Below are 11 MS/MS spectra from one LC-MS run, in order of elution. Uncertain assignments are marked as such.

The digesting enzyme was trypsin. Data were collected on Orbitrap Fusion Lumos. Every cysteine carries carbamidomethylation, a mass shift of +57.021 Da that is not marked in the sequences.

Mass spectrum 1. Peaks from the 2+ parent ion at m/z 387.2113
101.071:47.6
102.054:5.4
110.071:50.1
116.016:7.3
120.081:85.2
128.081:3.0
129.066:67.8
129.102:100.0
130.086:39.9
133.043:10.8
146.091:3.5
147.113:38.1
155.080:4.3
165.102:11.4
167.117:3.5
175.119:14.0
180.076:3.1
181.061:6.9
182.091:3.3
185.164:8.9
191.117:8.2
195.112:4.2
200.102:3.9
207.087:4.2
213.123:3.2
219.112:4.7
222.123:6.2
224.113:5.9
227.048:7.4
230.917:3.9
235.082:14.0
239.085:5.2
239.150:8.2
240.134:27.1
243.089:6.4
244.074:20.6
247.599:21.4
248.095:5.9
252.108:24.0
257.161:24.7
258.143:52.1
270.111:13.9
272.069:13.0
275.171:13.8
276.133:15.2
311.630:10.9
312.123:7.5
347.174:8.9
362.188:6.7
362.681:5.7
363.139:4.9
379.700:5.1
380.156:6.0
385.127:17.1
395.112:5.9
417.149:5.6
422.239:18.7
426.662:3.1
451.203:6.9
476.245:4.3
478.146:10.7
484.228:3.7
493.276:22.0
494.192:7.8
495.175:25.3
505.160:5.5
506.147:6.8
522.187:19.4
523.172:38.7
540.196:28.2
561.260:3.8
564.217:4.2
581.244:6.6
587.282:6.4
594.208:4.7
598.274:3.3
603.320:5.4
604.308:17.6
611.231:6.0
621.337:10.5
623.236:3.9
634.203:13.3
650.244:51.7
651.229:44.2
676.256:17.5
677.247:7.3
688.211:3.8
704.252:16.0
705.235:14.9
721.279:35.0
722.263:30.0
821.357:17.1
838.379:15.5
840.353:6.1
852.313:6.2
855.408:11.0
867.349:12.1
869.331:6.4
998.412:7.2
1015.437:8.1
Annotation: no assignments
Plausible peptides: unassigned

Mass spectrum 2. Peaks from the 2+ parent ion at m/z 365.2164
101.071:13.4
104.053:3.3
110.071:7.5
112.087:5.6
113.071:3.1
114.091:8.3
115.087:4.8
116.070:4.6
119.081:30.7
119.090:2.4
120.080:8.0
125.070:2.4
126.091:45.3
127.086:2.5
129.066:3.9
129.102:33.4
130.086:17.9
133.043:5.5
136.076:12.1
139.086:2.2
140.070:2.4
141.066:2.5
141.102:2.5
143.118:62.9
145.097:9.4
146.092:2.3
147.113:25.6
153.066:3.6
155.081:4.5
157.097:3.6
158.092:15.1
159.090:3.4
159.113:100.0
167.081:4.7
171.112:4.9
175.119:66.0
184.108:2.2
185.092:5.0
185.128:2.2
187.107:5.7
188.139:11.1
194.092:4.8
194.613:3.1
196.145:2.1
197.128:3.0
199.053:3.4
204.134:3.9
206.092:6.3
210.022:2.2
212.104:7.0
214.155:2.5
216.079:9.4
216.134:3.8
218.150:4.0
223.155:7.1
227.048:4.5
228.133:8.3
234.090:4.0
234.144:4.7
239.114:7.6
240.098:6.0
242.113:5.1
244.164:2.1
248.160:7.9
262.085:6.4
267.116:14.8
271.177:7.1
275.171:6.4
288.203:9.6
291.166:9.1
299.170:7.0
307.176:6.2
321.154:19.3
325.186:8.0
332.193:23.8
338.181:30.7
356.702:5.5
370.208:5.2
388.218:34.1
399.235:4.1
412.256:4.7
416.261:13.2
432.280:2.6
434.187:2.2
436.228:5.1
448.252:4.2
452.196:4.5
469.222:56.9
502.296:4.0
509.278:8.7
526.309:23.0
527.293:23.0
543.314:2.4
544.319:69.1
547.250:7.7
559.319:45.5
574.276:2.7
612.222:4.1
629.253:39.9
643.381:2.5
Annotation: no assignments
Plausible peptides: no confident match

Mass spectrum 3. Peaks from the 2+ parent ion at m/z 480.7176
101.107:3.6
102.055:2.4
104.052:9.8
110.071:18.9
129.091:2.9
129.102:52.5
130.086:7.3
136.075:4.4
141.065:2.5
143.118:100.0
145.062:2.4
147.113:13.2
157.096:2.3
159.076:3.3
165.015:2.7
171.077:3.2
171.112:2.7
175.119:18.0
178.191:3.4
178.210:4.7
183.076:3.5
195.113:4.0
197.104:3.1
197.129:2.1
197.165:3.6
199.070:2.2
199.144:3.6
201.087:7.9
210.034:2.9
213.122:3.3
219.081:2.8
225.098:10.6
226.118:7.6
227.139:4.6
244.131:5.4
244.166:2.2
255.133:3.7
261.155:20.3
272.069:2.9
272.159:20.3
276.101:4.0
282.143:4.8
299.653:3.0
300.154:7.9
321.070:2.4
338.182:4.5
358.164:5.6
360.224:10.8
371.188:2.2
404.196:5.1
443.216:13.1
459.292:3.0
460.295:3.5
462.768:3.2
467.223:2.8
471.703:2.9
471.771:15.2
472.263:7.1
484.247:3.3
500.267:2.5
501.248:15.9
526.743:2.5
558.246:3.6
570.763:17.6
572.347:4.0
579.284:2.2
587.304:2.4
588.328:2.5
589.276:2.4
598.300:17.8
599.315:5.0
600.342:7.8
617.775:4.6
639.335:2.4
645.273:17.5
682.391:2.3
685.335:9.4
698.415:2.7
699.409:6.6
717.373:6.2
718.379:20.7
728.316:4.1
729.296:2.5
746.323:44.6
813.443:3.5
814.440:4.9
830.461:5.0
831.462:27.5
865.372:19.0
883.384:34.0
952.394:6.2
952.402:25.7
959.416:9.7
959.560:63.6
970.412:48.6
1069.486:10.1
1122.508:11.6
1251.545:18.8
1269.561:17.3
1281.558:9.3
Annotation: 147.113 y1, 404.196 y3, 501.248 y4, 598.300 y5, 299.653 y5^2, 685.335 y6, 145.062 b2, 276.101 b3, 129.102 y1-H2O, 130.086 y1-NH3, 101.107 Imm-K, 104.052 Imm-M
Plausible peptides:
- SGMSPPPCK (strong, 90%)
Modified residues: only the fixed ones; Calculated monoisotopic mass: 959.4205 Da; Error: +0.2 ppm; Intensity explained: 14%

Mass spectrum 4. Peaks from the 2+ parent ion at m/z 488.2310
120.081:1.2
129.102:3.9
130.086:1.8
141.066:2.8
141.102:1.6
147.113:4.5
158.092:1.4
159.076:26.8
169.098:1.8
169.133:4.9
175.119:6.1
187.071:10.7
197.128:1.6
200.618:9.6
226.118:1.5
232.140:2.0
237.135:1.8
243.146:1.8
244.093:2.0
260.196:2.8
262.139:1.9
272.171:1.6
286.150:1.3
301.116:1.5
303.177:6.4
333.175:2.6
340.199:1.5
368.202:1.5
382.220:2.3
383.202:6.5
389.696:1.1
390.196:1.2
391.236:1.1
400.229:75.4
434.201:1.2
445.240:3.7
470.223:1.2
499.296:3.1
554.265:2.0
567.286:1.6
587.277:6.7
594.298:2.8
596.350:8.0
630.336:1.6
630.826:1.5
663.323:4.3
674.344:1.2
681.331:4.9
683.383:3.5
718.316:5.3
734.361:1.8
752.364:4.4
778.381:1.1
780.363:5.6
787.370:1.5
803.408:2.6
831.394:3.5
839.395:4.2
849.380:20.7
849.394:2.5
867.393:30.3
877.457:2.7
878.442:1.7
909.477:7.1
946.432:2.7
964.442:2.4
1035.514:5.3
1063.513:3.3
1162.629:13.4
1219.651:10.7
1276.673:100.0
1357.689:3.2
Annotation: no assignments
Plausible peptides: unknown
Several fragments fit a peptide of similar m/z: DAGGPRPESPVPAGR, charge 3, m/z 488.25; its peaks: 175.119 y1, 187.071 b2, 232.140 y2, 244.093 b3, 301.116 b4, 303.177 y3, 400.229 y4, 499.296 y5, 554.265 b6, 596.350 y6, 683.383 y7, 780.363 b8, 867.393 b9, 909.477 y9, 964.442 b10, 1063.513 b11, 1162.629 y11, 1219.651 y12, 1276.673 y13

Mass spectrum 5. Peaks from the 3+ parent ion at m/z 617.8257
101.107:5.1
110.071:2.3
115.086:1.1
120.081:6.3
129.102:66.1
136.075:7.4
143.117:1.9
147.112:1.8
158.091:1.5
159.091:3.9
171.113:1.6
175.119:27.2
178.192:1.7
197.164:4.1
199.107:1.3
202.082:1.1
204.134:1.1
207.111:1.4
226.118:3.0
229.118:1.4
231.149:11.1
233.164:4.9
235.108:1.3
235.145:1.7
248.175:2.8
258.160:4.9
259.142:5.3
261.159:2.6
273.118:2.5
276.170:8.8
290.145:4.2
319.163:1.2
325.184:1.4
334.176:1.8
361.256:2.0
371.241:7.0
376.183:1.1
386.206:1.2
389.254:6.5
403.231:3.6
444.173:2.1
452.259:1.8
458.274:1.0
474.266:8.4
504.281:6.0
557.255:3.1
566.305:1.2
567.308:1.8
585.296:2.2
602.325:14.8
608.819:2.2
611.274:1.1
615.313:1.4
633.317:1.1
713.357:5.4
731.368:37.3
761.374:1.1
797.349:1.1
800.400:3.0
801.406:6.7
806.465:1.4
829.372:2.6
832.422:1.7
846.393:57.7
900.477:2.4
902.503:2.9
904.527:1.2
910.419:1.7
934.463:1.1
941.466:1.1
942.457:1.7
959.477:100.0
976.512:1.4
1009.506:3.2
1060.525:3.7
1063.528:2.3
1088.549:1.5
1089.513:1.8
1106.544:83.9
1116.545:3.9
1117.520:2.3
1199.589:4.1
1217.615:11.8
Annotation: no assignments
Plausible peptides: unassigned
Several fragments fit a peptide of similar m/z: KFLDEQAIDR, charge 2, m/z 617.83; its peaks: 175.119 y1, 276.170 b2, 290.145 y2, 389.254 b3, 403.231 y3, 474.266 y4, 504.281 b4, 602.325 y5, 731.368 y6, 832.422 b7, 846.393 y7, 959.477 y8, 1060.525 b9, 1106.544 y9

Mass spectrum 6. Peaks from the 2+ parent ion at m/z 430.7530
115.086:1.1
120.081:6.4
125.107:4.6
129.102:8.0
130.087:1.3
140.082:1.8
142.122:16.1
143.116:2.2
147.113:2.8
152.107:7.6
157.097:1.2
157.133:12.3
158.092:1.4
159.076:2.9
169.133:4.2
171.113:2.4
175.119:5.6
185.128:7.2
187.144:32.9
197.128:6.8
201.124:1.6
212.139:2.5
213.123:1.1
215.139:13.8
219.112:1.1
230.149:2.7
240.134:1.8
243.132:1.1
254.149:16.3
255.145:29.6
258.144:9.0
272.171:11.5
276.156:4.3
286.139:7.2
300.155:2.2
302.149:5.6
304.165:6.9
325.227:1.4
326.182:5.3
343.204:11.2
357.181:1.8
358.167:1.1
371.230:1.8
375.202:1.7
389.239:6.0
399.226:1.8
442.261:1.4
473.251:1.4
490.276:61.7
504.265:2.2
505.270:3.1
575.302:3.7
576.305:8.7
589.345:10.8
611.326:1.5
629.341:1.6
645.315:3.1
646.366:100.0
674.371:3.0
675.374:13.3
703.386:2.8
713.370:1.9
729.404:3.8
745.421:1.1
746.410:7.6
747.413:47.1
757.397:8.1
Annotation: no assignments
Plausible peptides: unassigned

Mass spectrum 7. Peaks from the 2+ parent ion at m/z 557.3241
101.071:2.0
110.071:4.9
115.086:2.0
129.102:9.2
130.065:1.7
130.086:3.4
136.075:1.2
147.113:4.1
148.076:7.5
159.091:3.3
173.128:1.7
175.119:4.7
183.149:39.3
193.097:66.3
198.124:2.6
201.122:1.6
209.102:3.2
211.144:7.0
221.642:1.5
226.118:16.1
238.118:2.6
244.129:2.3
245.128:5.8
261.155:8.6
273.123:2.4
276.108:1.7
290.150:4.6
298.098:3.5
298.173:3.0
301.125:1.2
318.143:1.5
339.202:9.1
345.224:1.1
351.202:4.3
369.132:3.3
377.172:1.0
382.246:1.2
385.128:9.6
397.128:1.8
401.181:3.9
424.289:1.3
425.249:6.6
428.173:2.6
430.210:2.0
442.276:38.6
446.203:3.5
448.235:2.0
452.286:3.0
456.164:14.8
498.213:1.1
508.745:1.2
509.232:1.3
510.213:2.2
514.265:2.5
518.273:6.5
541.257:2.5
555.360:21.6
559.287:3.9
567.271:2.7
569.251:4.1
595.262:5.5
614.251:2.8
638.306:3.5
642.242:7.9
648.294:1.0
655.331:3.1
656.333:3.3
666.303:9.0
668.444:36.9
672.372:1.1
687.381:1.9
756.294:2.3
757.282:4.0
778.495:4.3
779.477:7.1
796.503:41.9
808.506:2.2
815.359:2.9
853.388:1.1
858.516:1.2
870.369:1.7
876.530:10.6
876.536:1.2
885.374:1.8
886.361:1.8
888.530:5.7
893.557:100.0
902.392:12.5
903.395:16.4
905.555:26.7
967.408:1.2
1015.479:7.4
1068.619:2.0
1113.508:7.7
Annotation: 175.119 y1, 345.224 y3, 442.276 y4, 672.372 b7, 425.249 y4-NH3
Plausible peptides:
- FLATAPAPGLR (very weak, 25%)

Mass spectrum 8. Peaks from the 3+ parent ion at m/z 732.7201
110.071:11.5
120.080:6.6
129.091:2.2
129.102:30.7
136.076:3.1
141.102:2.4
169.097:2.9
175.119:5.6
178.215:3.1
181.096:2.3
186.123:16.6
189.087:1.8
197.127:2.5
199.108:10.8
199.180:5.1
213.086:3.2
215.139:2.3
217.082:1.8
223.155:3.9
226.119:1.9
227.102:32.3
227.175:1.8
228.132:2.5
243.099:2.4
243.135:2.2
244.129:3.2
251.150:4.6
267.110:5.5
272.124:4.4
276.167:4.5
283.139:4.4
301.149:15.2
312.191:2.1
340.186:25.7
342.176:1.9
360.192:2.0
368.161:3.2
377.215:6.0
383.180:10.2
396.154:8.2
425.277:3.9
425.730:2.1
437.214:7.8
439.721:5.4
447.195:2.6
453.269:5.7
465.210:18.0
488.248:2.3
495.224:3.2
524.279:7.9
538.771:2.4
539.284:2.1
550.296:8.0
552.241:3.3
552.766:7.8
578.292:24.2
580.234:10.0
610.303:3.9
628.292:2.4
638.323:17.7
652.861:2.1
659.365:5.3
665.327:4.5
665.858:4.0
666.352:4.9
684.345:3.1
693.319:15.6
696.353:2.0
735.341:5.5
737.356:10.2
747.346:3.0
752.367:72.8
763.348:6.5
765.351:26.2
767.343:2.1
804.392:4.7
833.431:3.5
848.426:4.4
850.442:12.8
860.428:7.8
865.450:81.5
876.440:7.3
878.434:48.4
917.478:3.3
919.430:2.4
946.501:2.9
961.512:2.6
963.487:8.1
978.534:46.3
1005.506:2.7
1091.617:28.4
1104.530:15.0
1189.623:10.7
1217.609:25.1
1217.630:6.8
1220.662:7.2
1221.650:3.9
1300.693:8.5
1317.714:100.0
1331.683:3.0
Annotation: no assignments
Plausible peptides: unassigned

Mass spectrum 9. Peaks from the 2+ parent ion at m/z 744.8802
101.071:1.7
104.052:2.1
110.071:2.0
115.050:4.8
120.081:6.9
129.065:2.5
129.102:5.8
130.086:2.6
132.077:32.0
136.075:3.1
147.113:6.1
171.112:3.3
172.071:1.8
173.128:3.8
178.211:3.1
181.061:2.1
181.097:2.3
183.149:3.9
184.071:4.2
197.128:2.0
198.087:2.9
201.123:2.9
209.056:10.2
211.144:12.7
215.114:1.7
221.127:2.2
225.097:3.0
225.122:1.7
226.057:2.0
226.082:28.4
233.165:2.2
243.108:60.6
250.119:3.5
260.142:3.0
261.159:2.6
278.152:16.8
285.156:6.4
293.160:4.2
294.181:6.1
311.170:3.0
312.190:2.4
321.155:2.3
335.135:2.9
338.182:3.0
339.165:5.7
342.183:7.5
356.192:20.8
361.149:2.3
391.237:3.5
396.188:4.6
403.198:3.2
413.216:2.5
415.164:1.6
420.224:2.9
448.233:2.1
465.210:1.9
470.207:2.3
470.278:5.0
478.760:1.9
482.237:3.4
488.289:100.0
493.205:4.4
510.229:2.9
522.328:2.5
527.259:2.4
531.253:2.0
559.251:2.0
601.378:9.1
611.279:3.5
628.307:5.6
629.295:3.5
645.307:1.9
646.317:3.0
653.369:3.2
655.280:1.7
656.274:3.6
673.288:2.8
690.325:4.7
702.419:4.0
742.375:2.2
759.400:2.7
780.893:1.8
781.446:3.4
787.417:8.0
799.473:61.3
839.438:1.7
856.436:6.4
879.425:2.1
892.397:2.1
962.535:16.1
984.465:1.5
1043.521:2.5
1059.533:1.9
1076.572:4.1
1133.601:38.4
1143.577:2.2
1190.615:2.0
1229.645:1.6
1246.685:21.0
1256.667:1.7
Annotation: no assignments
Plausible peptides: no reliable match

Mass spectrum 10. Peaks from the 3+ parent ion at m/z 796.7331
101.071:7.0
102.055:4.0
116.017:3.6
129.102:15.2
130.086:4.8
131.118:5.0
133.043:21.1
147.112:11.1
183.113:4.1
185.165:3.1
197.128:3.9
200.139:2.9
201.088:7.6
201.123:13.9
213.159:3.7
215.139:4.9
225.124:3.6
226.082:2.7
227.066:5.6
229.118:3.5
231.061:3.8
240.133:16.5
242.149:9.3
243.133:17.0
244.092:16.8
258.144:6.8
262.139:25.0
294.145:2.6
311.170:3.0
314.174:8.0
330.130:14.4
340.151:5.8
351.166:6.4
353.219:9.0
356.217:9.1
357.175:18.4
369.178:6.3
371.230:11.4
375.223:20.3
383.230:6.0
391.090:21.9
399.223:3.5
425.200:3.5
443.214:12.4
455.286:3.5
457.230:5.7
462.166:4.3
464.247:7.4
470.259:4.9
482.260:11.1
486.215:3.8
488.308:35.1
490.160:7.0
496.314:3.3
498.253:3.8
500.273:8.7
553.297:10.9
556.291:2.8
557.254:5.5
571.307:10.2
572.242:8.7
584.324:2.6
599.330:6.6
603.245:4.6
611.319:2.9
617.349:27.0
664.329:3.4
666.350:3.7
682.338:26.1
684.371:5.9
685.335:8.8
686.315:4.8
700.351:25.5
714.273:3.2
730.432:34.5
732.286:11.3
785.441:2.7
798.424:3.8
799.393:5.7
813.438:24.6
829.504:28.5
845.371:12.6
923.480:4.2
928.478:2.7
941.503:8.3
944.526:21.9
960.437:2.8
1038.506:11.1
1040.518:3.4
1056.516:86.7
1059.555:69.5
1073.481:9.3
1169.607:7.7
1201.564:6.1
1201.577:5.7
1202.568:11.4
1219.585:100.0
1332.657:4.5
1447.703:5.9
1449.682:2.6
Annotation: no assignments
Plausible peptides: not identified

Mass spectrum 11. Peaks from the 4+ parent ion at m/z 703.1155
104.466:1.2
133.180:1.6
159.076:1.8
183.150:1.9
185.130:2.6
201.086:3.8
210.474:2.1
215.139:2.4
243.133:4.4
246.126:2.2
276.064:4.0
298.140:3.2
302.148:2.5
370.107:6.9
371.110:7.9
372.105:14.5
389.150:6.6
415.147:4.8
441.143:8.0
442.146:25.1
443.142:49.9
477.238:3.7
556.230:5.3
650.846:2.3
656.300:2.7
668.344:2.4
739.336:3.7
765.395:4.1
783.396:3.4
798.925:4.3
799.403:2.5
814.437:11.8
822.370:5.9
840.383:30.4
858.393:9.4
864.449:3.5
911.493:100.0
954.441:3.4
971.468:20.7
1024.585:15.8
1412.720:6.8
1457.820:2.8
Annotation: no assignments
Plausible peptides: unassigned